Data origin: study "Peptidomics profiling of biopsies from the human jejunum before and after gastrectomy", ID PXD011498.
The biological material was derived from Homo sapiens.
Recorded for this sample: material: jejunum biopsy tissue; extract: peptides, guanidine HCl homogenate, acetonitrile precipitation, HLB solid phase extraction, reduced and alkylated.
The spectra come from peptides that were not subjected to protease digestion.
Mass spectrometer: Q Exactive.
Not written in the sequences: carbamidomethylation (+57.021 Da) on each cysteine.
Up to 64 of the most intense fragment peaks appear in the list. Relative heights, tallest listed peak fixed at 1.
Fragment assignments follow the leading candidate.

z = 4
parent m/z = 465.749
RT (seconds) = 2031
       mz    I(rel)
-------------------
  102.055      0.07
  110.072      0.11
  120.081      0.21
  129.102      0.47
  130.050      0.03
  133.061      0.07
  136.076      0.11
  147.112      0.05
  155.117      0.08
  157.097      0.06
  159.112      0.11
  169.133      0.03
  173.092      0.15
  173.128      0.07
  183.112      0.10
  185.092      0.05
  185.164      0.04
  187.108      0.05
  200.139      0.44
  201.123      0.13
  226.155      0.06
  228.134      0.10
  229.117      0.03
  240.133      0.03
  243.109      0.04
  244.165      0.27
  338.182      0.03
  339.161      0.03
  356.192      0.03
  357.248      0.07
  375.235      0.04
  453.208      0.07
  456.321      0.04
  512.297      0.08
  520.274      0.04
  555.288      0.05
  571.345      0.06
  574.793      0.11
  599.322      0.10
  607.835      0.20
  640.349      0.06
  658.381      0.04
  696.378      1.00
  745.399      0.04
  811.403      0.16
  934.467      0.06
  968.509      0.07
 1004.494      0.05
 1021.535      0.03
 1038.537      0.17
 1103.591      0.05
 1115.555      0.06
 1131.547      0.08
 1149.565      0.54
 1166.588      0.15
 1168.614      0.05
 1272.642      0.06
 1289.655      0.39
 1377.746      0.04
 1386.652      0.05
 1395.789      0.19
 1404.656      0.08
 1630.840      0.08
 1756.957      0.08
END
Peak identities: 147.112 (y1) | 244.165 (y2) | 357.248 (y3) | 456.321 (y4) | 571.345 (y5) | 658.381 (y6) | 745.399 (y7) | 1115.555 (b10) | 1289.655 (b12) | 1404.656 (b13) | 129.102 (y1-18) | 226.155 (y2-18) | 968.509 (b9-18) | 1386.652 (b13-18) | 102.055 (a1)
Call: ETRDGKLVSESSDVLPK, probability 0.90
Formula: C78H134N22O30
Matched intensity: 24%
From protein: Keratin, type II cytoskeletal 8 (KRT8, P05787)
Protein positions: 467-483
Stretches of unproven order: E1-E10